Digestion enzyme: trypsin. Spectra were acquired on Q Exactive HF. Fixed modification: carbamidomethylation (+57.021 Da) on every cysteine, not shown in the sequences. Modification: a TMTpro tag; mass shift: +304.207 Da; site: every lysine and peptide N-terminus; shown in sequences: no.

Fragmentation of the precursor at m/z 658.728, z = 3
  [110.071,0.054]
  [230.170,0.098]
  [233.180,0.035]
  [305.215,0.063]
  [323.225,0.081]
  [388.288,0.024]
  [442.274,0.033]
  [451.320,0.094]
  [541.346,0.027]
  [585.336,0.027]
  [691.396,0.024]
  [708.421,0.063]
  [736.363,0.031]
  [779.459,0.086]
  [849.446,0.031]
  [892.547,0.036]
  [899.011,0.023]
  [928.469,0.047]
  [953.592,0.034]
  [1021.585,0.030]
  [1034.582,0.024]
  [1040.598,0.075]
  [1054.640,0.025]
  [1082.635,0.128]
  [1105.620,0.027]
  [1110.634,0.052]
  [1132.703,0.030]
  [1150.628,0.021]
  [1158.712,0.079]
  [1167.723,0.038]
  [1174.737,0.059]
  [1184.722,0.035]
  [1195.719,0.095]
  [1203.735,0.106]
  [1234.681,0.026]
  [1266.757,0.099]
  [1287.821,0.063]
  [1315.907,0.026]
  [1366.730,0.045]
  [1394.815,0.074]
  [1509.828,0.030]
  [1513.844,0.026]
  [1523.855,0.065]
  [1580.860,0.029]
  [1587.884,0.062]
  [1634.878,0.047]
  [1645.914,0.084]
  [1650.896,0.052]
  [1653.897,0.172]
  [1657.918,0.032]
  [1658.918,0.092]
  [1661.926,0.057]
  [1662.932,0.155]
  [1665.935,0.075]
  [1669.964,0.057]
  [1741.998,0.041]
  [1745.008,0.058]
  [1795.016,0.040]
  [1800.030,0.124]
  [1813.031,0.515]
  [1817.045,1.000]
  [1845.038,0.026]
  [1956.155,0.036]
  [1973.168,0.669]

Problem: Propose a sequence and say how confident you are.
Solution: SKEELAQEK (0.99)

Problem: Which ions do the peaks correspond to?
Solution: whole tag 305.215; y1 451.320; y3-NH3 691.396; y3 708.421; y4 779.459; y5 892.547; b3 953.592; y6 1021.585; a4 1054.640; b4 1082.635; y7 1150.628; a5 1167.723; b5 1195.719; b6 1266.757; b7 1394.815; b8 1523.855

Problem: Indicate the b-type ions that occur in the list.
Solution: b3, b4, b5, b6, b7 and b8.

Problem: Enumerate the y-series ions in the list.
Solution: y1, y3, y4, y5, y6 and y7.

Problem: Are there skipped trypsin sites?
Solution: No cut occurred after K2, so the count is 1.